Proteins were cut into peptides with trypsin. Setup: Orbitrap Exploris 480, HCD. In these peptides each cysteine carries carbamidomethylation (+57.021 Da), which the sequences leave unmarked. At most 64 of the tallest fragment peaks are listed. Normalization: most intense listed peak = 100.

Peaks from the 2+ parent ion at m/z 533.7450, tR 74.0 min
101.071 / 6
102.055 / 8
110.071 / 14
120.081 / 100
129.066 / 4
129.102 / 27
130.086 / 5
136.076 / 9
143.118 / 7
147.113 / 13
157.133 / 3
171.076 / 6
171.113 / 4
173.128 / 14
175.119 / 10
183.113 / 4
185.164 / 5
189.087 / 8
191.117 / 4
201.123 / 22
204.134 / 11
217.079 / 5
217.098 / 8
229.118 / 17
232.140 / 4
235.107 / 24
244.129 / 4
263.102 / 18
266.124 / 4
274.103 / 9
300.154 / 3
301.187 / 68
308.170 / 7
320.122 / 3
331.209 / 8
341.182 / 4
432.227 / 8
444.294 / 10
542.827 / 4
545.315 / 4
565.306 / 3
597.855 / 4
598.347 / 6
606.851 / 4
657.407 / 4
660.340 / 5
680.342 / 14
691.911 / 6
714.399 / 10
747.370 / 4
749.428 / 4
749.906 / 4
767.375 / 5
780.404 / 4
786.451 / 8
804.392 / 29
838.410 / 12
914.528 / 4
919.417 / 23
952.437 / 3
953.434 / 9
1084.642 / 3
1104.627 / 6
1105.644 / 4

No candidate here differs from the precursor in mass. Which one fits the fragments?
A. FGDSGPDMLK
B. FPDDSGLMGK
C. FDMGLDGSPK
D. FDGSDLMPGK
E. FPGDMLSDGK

Answer: D

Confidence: almost certain
What each peak is: y1 147.113; y2 204.134; y3 301.187; y4 432.227; y5 545.315; y6 660.340; y7 747.370; y8 804.392; y9 919.417; b2 263.102; b3 320.122; y1-H2O 129.102; y1-NH3 130.086; a2 235.107; int DL-CO 201.123; int DL 229.118; imm(F) 120.081
Further peaks fit a co-eluting peptide: TDGLQGLKENVIVGR, 3+, precursor 533.63. Ions: y1 175.119; y2 232.140; b3 274.103; y3 331.209; y4 444.294; y6 657.407; y7 786.451; y10 1084.642